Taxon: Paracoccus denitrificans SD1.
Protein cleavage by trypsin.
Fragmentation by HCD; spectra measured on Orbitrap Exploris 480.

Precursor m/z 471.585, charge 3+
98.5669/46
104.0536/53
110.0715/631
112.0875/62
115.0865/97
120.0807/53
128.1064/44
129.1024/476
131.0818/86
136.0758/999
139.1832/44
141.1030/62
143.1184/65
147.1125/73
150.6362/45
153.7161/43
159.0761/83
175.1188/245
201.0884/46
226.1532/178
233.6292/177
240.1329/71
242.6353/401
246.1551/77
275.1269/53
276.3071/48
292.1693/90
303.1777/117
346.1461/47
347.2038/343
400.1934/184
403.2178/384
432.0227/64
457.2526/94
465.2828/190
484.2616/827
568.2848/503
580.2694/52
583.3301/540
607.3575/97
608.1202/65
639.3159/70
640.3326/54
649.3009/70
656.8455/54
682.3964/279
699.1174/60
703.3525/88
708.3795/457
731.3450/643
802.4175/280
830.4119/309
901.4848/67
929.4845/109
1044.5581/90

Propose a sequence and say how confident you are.
1. RNEPAYVVHTAR [99%]

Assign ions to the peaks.
110.0715 (imm(H)); 112.0875 (imm(R-NH3)); 136.0758 (imm(Y)); 175.1188 (y1); 233.6292 (y4-H2O++); 242.6353 (y4++); 246.1551 (y2); 292.1693 (y5++); 347.2038 (y3); 400.1934 (b3); 484.2616 (y4); 568.2848 (b5); 583.3301 (y5); 682.3964 (y6); 703.3525 (a6); 731.3450 (b6); 802.4175 (a7); 830.4119 (b7); 901.4848 (a8); 929.4845 (b8)